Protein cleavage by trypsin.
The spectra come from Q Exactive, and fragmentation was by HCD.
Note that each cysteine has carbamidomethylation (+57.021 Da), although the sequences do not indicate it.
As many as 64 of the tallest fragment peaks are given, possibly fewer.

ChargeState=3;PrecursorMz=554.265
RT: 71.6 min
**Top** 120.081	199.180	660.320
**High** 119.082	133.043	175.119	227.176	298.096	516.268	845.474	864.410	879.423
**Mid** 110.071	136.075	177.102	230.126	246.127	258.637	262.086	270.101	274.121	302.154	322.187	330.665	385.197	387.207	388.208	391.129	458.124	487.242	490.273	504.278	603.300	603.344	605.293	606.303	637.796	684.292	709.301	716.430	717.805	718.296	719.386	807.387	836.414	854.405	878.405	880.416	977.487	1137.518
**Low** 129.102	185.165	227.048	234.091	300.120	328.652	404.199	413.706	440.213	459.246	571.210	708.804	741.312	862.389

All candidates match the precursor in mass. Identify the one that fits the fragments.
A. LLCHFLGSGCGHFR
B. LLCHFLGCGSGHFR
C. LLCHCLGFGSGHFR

LLCHCLGFGSGHFR, option C.

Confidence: 0.99
Fragment matches: 175.119: y1, 322.187: y2, 459.246: y3, 230.126: y3 2+, 516.268: y4, 258.637: y4 2+, 603.300: y5, 302.154: y5 2+, 660.320: y6, 330.665: y6 2+, 807.387: y7, 404.199: y7 2+, 864.410: y8, 977.487: y9, 1137.518: y10, 637.796: y11 2+, 717.805: y12 2+, 227.176: b2, 387.207: b3, 684.292: b5, 854.405: b7, 708.804: y12-H2O 2+, 709.301: y12-NH3 2+, 199.180: a2, 246.127: int LC-CO, 270.101: int CH-CO, 274.121: int LC, 298.096: int CH, 571.210: int LCHC, 110.071: Imm-H, 120.081: Imm-F, 133.043: Imm-C(cam)